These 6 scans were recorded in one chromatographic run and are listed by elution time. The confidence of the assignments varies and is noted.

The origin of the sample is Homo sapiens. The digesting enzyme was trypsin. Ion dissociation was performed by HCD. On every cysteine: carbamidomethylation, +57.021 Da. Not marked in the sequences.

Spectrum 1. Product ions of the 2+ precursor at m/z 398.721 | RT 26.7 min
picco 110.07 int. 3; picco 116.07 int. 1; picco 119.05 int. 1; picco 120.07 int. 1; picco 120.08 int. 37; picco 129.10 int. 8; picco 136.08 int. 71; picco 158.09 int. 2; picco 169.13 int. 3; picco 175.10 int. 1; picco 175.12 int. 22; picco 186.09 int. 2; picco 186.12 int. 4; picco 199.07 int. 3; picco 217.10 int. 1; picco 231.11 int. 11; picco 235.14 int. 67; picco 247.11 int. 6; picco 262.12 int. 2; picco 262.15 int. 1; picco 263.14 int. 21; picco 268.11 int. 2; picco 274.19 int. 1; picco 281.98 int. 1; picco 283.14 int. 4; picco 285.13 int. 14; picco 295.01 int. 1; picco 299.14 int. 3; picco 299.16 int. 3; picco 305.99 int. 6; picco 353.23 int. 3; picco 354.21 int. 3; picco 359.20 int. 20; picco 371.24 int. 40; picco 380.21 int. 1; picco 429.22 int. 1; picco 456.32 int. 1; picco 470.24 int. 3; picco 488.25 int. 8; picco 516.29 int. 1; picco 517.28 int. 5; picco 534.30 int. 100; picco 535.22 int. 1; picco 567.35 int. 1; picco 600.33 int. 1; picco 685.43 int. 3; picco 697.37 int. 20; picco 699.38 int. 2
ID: VYYPVR, probability 0.99
Peaks accounted for: y1 (175.12), y2 (274.19), y3 (371.24), y4 (534.30), y5 (697.37), b2 (263.14), y1-NH3 (158.09), y3-H2O (353.23), y3-NH3 (354.21), y4-H2O (516.29), y4-NH3 (517.28), a2 (235.14), Y immonium (136.08)

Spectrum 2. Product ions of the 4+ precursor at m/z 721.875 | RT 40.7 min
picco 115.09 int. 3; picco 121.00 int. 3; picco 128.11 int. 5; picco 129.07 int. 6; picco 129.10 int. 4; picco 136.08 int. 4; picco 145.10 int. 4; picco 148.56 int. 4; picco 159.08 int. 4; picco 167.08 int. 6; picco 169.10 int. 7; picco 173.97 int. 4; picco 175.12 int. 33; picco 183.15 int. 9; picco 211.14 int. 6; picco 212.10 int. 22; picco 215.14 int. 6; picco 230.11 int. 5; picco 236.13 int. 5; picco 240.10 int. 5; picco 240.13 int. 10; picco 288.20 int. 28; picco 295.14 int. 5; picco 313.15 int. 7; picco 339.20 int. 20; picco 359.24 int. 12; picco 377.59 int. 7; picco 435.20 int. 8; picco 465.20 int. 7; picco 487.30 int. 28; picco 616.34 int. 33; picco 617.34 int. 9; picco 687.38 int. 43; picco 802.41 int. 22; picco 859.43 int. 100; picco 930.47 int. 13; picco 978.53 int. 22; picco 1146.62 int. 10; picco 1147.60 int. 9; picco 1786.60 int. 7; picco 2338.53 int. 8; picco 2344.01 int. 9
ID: EILHKEDLPAPLGAPNTGTAGDAEQALR, probability 0.90
Peaks accounted for: y1 (175.12), y2 (288.20), y3 (359.24), y4 (487.30), y5 (616.34), y6 (687.38), y7 (802.41), y8 (859.43), y9 (930.47), b8 (978.53), b10 (1146.62), a2 (215.14), int. GA (129.07), int. TG (159.08), int. PA (169.10), int. LP-CO (183.15), int. LP (211.14), int. PN (212.10), int. GTA (230.11), int. PNT-H2O (295.14), int. PNT (313.15), int. APLG (339.20)

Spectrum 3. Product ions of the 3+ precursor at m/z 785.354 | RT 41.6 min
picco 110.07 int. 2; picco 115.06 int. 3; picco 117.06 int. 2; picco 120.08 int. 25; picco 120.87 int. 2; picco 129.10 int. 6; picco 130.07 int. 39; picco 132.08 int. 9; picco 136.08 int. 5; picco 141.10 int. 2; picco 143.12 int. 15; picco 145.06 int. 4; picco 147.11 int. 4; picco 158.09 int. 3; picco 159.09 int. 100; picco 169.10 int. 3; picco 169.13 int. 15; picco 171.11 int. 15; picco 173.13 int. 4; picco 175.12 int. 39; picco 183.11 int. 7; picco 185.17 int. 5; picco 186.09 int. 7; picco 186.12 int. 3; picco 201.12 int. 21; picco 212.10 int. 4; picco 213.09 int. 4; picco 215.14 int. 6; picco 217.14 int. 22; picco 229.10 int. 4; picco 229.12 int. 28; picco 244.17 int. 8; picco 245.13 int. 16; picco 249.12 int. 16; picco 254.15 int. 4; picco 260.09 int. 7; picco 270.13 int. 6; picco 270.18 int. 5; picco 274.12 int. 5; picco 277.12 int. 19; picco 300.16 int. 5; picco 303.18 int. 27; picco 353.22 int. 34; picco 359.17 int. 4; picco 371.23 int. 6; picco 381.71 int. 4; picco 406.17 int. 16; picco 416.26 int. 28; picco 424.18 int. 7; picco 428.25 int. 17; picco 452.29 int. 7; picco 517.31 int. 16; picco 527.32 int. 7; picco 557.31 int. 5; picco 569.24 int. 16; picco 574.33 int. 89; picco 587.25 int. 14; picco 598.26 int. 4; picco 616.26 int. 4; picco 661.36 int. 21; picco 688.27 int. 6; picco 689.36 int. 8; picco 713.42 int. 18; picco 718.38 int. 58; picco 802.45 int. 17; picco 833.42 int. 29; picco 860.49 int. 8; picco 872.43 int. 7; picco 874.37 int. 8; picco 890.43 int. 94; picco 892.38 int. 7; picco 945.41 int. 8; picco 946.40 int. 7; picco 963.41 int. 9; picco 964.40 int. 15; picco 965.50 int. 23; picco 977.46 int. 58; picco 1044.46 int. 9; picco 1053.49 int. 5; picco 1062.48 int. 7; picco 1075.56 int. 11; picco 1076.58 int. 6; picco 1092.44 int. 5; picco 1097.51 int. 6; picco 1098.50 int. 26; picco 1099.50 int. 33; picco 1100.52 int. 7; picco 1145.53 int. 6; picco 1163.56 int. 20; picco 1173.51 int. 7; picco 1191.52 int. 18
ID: FEGGEDASVAVEWSGDGSGTLQR, probability 0.99
Peaks accounted for: y1 (175.12), y2 (303.18), y3 (416.26), y4 (517.31), y5 (574.33), y6 (661.36), y7 (718.38), y8 (833.42), y9 (890.43), y10 (977.46), y11 (1163.56), b2 (277.12), b9 (892.38), b10 (963.41), b11 (1062.48), b12 (1191.52), y1-NH3 (158.09), y5-NH3 (557.31), y9-H2O (872.43), y11-H2O (1145.53), b7-H2O (688.27), b9-H2O (874.37), b10-H2O (945.41), b11-H2O (1044.46), b12-H2O (1173.51), a2 (249.12), int. VA-CO (143.12), int. SG (145.06), int. VA (171.11), int. VE-CO (201.12), int. TL (215.14), int. VE (229.12), int. SGD (260.09), int. VAV (270.18), int. WS (274.12), int. AVE (300.16), F immonium (120.08), W immonium (159.09)

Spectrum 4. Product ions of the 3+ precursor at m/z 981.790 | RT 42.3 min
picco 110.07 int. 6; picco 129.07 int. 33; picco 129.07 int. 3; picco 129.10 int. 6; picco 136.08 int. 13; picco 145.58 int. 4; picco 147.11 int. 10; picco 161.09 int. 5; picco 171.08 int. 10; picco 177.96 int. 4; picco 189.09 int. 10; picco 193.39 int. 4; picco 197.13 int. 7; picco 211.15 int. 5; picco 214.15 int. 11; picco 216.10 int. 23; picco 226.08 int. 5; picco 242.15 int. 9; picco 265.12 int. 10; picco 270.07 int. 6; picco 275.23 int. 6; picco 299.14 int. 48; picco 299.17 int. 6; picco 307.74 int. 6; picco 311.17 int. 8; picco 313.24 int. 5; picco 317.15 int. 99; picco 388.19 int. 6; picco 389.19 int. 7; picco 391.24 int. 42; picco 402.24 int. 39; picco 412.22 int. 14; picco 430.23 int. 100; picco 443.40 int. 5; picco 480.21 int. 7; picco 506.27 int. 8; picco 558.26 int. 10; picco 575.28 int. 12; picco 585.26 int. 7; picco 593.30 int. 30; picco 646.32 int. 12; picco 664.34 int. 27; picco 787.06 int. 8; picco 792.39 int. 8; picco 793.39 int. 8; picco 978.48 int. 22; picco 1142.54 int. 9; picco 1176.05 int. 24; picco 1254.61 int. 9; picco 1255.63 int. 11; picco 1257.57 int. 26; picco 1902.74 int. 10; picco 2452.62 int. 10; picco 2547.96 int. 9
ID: TSQIYAQDEN(deam)ATHTQLYTSHFDLMK, probability 0.45; alternatively TSQIYAQDENATHTQ(deam)LYTSHFDLMK, probability 0.40
Peaks accounted for (top candidate): y1 (147.11), y3 (391.24), y4 (506.27), y8 (978.48), y10 (1254.61), y20^2 (1176.05), y21^2 (1257.57), b2 (189.09), b3 (317.15), b4 (430.23), b5 (593.30), b6 (664.34), b7 (792.39), y1-H2O (129.10), b2-H2O (171.08), b3-H2O (299.14), b4-H2O (412.22), b5-H2O (575.28), b6-H2O (646.32), a2 (161.09), a4 (402.24), int. QI-CO (214.15), int. SQ (216.10), int. QI (242.15), int. YT (265.12), H immonium (110.07), Y immonium (136.08), b7 iso1 (793.39)

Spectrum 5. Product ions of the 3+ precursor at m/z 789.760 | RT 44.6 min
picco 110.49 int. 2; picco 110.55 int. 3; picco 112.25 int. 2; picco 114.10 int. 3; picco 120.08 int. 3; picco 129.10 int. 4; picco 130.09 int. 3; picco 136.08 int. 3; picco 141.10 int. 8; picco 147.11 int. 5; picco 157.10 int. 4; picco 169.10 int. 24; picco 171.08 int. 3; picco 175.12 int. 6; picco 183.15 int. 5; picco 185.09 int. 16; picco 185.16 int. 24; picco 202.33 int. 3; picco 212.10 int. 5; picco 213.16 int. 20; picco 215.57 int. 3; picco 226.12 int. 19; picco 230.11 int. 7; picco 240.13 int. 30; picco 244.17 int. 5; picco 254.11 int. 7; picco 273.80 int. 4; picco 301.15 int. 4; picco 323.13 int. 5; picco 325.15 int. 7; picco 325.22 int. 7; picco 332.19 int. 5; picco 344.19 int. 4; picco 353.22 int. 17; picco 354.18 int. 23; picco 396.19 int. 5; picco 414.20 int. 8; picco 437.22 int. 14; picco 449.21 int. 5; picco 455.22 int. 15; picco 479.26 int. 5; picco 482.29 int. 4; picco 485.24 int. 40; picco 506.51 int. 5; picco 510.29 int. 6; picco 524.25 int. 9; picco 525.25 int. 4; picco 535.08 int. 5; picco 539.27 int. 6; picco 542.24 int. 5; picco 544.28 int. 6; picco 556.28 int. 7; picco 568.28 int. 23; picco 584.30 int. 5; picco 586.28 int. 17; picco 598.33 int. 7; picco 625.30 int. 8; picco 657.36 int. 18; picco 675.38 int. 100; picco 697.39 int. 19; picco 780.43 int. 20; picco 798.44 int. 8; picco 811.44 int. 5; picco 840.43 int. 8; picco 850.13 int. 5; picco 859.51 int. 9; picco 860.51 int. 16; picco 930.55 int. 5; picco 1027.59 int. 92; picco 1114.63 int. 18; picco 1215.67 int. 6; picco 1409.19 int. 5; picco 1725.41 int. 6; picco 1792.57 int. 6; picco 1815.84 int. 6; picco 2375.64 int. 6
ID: VLPSSAAATPQQTSPAALPVFNAK isolated at M+1, probability 0.85
Peaks accounted for: y1 (147.11), y3 (332.19), y4 (479.26), y4^2 (240.13), y6 (675.38), y8 (859.51), y9 (930.55), y10 (1027.59), y11 (1114.63), y12 (1215.67), b2 (213.16), b8 (697.39), b9 (798.44), y1-H2O (129.10), y1-NH3 (130.09), b9-H2O (780.43), a2 (185.16), int. PA-CO (141.10), int. PS-CO (157.10), int. PA (169.10), int. PS (185.09), int. QT-H2O (212.10), int. PQ (226.12), int. QT (230.11), int. SAAA (301.15), int. PAAL (353.22), int. PQQ (354.18), int. QTSP (414.20), int. PSSAAA (485.24), F immonium (120.08), y8 iso1 (860.51)

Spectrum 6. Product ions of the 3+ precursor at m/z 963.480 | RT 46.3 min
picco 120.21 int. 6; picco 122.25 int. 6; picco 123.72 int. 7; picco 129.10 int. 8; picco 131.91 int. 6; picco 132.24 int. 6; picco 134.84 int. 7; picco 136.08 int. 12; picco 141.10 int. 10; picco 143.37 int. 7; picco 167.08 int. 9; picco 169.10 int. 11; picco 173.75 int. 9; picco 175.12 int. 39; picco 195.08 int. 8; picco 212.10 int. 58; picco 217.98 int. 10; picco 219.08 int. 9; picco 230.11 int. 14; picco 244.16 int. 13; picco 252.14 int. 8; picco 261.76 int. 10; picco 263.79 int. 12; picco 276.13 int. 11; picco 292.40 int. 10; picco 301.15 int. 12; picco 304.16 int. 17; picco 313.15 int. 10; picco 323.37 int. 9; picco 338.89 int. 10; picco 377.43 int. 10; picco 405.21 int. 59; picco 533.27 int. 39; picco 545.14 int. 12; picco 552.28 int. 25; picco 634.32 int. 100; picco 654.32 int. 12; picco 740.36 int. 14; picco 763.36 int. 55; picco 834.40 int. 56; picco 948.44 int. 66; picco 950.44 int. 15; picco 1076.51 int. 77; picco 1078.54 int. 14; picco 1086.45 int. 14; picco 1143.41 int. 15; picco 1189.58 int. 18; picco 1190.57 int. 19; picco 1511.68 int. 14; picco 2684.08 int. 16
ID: NPATSVTSQGTQ(deam)TLALQLQNAETQTER, probability 0.25; alternatively NPATSVTSQ(deam)GTQTLALQLQNAETQTER, probability 0.25; alternatively NPATSVTSQGTQTLALQ(deam)LQNAETQTER, probability 0.20; alternatively NPATSVTSQGTQTLALQLQNAETQTER isolated at M+1, probability 0.15
Peaks accounted for (top candidate): y1 (175.12), y2 (304.16), y3 (405.21), y4 (533.27), y5 (634.32), y6 (763.36), y7 (834.40), y8 (948.44), y9 (1076.51), y10 (1189.58), b2 (212.10), b2-NH3 (195.08), b6-H2O (552.28), b8-H2O (740.36), int. PA-CO (141.10), int. PA (169.10), int. TQ (230.11)